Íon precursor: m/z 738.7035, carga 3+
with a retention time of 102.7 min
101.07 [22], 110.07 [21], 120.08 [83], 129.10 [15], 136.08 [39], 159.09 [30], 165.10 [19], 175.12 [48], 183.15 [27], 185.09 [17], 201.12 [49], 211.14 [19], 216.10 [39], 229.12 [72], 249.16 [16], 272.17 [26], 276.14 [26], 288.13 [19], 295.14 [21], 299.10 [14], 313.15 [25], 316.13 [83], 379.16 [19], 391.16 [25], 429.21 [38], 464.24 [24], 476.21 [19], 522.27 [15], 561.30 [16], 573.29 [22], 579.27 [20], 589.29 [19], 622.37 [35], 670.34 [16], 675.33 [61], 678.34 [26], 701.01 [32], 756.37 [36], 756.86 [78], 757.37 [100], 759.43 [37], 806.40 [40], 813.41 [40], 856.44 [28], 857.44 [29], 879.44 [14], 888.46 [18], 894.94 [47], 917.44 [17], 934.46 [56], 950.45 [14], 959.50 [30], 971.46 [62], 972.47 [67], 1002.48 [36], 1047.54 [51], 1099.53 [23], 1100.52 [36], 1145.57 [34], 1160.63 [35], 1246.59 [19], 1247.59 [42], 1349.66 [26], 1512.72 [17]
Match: LPSQYLYGFGEAEHTAFKR
Confidence: confident, 99%
Not ruled out: none
Elemental formula: C103H148N26O29; Monoisotopic mass: 2213.0906 Da; Mass error: -0.8 ppm; Intensity explained: 48%; Source protein: Sucrase-isomaltase, intestinal (Sis, F8VQM5); Organism: Mus musculus; Neutral mass: 2213.089 Da
Peak annotations: imm. Q at 101.07, imm. H at 110.07, imm. F at 120.08, imm. Y at 136.08, y1 at 175.12, a2 at 183.15, b2 at 211.14, int. PSQ-H2O at 295.14, int. PSQ at 313.15, int. SQY at 379.16, int. GFGE at 391.16, int. PSQY at 476.21, a5 at 561.30, y10^2 at 573.29, b5 at 589.29, y5 at 622.37, y12^2 at 675.33, y18^3 at 701.01, y13^2 at 756.86, y13^2 13C at 757.37, y6 at 759.43, y14^2 at 813.41, y7 at 888.46, y15^2 at 894.94, y16-NH3^2 at 950.45, y8 at 959.50, y17^2 at 1002.48, y10 at 1145.57, y12 at 1349.66, y13 at 1512.72
Likely interfering peptide: WELLQQVDTSTR/2 at m/z 738.38, with b2 at 316.13, b3 at 429.21, y4 at 464.24, y5 at 579.27, y6 at 678.34, y7 at 806.40, y8 at 934.46, y9 at 1047.54, y10 at 1160.63

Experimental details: Material from Mus musculus was analysed. Sample details: genotype: wild type; material: intestine; extract: integral membrane fraction (carbonate-extracted); time: adult. Digestion: trypsin.